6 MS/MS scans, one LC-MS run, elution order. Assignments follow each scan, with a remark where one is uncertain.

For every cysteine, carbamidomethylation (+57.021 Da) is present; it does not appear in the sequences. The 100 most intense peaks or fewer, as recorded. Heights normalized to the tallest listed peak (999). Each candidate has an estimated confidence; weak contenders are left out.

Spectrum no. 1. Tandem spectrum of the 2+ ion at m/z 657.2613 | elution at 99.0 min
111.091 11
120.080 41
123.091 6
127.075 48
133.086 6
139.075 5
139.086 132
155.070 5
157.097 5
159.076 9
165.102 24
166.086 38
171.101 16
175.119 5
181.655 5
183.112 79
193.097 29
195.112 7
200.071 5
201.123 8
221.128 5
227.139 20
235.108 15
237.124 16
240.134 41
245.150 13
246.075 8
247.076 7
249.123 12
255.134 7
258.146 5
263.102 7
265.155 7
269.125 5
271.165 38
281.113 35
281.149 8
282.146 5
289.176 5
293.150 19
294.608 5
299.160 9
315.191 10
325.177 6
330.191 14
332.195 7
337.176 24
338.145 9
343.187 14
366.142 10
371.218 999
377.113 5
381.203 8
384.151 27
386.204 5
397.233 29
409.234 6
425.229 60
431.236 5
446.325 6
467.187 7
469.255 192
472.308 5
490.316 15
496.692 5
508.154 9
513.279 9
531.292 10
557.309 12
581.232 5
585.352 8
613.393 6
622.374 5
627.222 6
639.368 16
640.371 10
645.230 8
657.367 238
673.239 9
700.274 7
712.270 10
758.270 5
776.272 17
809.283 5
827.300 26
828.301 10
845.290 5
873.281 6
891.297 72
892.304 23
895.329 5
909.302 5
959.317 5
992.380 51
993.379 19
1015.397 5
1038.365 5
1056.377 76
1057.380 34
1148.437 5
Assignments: y1 at 166.086 | y2 at 281.113 | y6 at 673.239 | y8 at 845.290 | y10 at 959.317 | y11 at 1056.377 | b2 at 159.076 | b3 at 258.146 | b13 at 1148.437 | y2-H2O at 263.102 | y10-CH4SO at 895.329 | y11-CH4SO at 992.380 | y11-H2O at 1038.365 | b3-H2O at 240.134 | b12-H2O at 1015.397 | immonium F at 120.080 | y11-CH4SO isotope at 993.379 | y11 isotope at 1057.380
Potential peptides:
1. ASVPGGGDM(ox)GGMDF (very weak)
2. ASVPGGGDMGGM(ox)DF (very weak)
The doubt is over which residue is modified.

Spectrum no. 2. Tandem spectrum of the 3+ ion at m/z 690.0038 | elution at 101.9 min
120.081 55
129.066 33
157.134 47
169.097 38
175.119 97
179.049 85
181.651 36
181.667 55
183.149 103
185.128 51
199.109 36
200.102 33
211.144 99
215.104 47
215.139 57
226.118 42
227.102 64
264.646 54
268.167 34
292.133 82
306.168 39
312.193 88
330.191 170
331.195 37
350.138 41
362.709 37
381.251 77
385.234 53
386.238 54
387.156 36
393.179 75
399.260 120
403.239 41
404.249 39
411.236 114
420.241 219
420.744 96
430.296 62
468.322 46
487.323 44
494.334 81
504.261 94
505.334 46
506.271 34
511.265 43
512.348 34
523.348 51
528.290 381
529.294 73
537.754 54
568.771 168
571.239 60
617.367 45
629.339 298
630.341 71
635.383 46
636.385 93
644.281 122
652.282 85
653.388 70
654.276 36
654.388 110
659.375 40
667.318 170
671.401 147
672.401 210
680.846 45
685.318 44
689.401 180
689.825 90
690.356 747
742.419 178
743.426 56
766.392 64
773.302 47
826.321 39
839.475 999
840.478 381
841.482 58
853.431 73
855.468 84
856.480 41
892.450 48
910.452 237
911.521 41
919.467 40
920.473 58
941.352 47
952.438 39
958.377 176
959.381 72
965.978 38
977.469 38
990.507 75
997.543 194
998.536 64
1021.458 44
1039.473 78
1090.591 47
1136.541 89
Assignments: y1 at 175.119 | y4 at 528.290 | y4^2 at 264.646 | y5 at 629.339 | y6 at 742.419 | y7 at 839.475 | y7^2 at 420.241 | y9 at 997.543 | b2 at 215.104 | b4 at 387.156 | b6 at 571.239 | b8 at 773.302 | b10 at 958.377 | y4-NH3 at 511.265 | y5-H2O^2 at 306.168 | y6-H2O^2 at 362.709 | y7-H2O^2 at 411.236 | b9-H2O at 826.321 | b10-NH3 at 941.352 | int PLT at 312.193 | y7^2 isotope at 420.744 | y4 isotope at 529.294 | y5 isotope at 630.341 | y6 isotope at 743.426 | y7 isotope at 840.478 | y7 2nd isotope at 841.482 | b10 isotope at 959.381
Potential peptides:
1. VDDGPSSDANLSAPLTPQQR (very strong)
Bonds covered: 11 of 19
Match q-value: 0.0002
Protein's organism: Mycobacterium tuberculosis
Stretches of unproven order: V1-D2, D3-G4, P5-S6, S7-D8, A9-N10, S12-A13, P17-Q19

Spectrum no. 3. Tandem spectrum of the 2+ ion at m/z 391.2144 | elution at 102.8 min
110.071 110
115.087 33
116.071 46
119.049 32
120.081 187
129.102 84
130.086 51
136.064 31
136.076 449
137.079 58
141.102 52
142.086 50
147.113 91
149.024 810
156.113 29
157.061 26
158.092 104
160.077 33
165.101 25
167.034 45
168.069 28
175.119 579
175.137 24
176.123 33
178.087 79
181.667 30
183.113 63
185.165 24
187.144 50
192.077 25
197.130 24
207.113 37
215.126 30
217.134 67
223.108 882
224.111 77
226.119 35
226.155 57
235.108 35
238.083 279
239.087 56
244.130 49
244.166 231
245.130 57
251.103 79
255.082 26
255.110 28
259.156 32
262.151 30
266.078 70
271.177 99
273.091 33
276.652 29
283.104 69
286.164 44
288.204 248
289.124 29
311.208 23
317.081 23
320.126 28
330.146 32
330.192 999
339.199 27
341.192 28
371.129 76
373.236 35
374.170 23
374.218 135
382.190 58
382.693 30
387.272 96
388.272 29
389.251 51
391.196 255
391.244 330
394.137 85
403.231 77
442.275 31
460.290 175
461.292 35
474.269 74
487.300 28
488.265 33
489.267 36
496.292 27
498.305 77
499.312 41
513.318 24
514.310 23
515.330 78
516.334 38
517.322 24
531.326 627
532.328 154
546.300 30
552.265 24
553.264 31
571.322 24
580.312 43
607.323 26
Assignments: y1 at 175.119 | y2 at 288.204 | y3 at 389.251 | y4 at 460.290 | y5 at 531.326 | b2 at 251.103 | y1-NH3 at 158.092 | y2-NH3 at 271.177 | y4-H2O at 442.275 | y5-H2O at 513.318 | a2 at 223.108 | int AAT-H2O at 226.119 | int AAT at 244.130 | immonium Y at 136.076 | immonium Y isotope at 137.079 | y1 isotope at 176.123 | a2 isotope at 224.111 | y4 isotope at 461.292 | y5 isotope at 532.328
Potential peptides:
1. SYAATIR (very strong)
Bonds covered: 5 of 6
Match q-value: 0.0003
Protein's organism: Mycobacterium tuberculosis
Stretches of unproven order: S1-Y2

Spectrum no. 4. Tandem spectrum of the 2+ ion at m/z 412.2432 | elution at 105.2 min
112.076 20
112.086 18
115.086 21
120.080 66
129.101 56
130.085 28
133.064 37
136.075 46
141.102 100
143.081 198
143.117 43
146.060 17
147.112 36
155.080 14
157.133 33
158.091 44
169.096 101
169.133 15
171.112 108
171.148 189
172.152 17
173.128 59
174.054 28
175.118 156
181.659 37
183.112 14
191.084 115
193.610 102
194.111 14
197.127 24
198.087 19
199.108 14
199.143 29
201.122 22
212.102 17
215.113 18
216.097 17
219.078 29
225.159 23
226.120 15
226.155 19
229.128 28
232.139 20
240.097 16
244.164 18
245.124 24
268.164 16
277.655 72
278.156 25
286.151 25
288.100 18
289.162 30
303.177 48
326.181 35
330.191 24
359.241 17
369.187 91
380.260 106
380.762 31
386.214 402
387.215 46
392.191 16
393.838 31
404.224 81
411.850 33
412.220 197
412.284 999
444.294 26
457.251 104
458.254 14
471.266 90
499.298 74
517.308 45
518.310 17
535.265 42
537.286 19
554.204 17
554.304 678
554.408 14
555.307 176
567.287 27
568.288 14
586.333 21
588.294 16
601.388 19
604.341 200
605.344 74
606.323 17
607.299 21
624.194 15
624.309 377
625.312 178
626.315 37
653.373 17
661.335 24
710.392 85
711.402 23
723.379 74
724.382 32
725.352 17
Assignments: y1 at 175.118 | y2 at 232.139 | y3 at 289.162 | y4 at 386.214 | y4^2 at 193.610 | y5 at 457.251 | y5^2 at 229.128 | y6 at 554.304 | y6^2 at 277.655 | y7 at 653.373 | y8 at 710.392 | b2 at 171.112 | y1-NH3 at 158.091 | y2-NH3 at 215.113 | y4-NH3 at 369.187 | b6-H2O at 517.308 | a2 at 143.117 | int PGG at 212.102 | int APG at 226.120 | int VPA at 268.164 | immonium R-NH3 at 112.086 | y4^2 isotope at 194.111 | y6^2 isotope at 278.156 | y4 isotope at 387.215 | y5 isotope at 458.254 | b6-H2O isotope at 518.310 | y6 isotope at 555.307 | y8 isotope at 711.402
Potential peptides:
1. IGVPAPGGR (very strong)
Bonds covered: 8 of 8
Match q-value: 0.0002
Protein's organism: Mycobacterium tuberculosis
Stretches of unproven order: none

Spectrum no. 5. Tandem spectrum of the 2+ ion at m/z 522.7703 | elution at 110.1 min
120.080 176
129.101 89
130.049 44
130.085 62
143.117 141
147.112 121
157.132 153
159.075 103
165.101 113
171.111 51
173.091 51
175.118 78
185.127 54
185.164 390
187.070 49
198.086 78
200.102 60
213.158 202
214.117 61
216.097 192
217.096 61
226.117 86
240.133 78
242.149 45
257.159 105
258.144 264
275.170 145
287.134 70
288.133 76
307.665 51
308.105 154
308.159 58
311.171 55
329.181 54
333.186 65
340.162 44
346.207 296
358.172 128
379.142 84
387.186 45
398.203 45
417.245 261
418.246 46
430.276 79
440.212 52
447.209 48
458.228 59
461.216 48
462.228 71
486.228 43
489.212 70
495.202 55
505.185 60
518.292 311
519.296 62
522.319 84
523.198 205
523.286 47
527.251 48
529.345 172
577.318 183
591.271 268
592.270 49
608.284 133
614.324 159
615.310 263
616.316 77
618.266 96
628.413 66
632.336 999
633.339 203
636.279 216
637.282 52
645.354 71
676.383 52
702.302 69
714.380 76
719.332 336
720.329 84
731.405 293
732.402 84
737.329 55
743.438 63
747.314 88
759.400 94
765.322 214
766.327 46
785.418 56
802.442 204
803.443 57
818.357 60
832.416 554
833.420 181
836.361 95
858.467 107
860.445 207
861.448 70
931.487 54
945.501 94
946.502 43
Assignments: y1 at 175.118 | y4 at 430.276 | y5 at 529.345 | y6 at 628.413 | y7 at 743.438 | y8 at 858.467 | b2 at 187.070 | a2 at 159.075
Potential peptides:
1. DADDVVAAIR (strong)
Bonds covered: 6 of 9
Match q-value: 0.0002
Protein's organism: Mycobacterium tuberculosis
Stretches of unproven order: D1-A2, A7-I9
Probably co-isolated: FCASGLEAVNTAAQK [z=3] - y1 at 147.112 | y2 at 275.170 | b2 at 308.105 | y3 at 346.207 | b3 at 379.142 | y4 at 417.245 | y5 at 518.292 | b5 at 523.198 | y6 at 632.336 | b6 at 636.279 | y7 at 731.405 | b7 at 765.322 | y8 at 802.442 | b8 at 836.361

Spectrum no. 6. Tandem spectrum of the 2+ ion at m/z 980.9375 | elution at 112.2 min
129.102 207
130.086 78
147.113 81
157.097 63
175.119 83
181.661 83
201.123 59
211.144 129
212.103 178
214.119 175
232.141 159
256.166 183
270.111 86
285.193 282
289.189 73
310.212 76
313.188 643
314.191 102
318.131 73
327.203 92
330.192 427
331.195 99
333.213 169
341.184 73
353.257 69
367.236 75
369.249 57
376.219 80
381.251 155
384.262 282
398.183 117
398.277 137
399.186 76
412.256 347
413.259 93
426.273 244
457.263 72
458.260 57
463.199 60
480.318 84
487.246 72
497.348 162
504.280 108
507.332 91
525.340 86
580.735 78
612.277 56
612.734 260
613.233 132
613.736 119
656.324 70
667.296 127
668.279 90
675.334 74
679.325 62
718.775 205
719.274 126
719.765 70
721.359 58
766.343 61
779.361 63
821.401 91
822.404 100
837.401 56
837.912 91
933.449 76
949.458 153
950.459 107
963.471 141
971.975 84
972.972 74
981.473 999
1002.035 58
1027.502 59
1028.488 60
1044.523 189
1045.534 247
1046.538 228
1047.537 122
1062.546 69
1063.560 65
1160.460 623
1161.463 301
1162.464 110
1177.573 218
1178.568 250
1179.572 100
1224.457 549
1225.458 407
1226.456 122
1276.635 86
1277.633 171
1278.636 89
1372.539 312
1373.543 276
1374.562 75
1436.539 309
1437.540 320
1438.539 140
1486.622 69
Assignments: y1 at 175.119 | y2 at 232.141 | y10 at 1224.457 | y10^2 at 612.734 | y12 at 1436.539 | y12^2 at 718.775 | b2 at 157.097 | b3 at 214.119 | b4 at 313.188 | b5 at 412.256 | b6 at 525.340 | y10-CH4SO at 1160.460 | y10-CH4SO^2 at 580.735 | y12-CH4SO at 1372.539 | b6-H2O at 507.332 | a2 at 129.102 | a4 at 285.193 | a5 at 384.262 | a6 at 497.348 | int VGV at 256.166 | int VIP at 310.212 | int GVVI at 369.249 | b4 isotope at 314.191 | b5 isotope at 413.259 | y10^2 isotope at 613.233 | y10^2 2nd isotope at 613.736 | y12^2 isotope at 719.274 | y10-CH4SO isotope at 1161.463 | y10-CH4SO 2nd isotope at 1162.464 | y10 isotope at 1225.458 | y10 2nd isotope at 1226.456 | y12-CH4SO isotope at 1373.543 | y12 isotope at 1437.540 | y12 2nd isotope at 1438.539
Potential peptides:
1. GVGVVIPDPCQQCM(ox)GDGR (strong)
Bonds covered: 8 of 17
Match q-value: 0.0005
Protein's organism: Mycobacterium tuberculosis
Stretches of unproven order: G1-V2, P7-D8, P9-D16

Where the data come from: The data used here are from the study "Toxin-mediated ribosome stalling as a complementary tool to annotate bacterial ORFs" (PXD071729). Source species: Mycobacterium tuberculosis H37Rv. The digestion used trypsin. The mass spectrometer used for acquisition was Orbitrap Eclipse.